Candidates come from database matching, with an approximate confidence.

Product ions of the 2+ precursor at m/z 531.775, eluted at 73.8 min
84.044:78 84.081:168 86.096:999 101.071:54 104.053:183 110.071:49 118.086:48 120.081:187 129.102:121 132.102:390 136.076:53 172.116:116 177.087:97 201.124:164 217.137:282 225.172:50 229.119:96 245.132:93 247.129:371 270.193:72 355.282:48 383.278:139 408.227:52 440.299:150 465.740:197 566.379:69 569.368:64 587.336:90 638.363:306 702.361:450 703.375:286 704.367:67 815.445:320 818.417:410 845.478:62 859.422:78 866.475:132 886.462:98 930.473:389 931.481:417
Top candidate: MLDWRLASA
Probability: 0.90
Competing matches: n/a
PTMs: none; Molecular formula: C47H75N13O13S; Calculated monoisotopic mass: 1061.5328 Da; Share of listed intensity explained: 29%; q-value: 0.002; From protein: Osteocrin (OSTN, P61366); Organism: Homo sapiens
Peak labels:
- 177.087: y2
- 818.417: y7
- 245.132: b2
- 886.462: b7
- 217.137: a2
- 86.096: immonium L/I
- 104.053: immonium M
Looks chimeric with: RLLGM[+15.9949]DLDL (2+, m/z 531.29): y1 132.102, y2 247.129, b2 270.193, b3 383.278, b4 440.299, b5 587.336, b6 702.361, b7 815.445, b8 930.473

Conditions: The analysed material came from Homo sapiens. Conditions of this sample: run type: fraction series; strain: SK-N-MC expressing HLA-A*02:01; material: cells; health: Ewing sarcoma; treatment: interferon gamma; dose: 100 IU/mL; time: 24 h; extract: HLA class I peptides (bb7.2 immunoprecipitation); fraction: 4. There was no protease digestion in this experiment. Instrument: Orbitrap Fusion; fragmentation: HCD.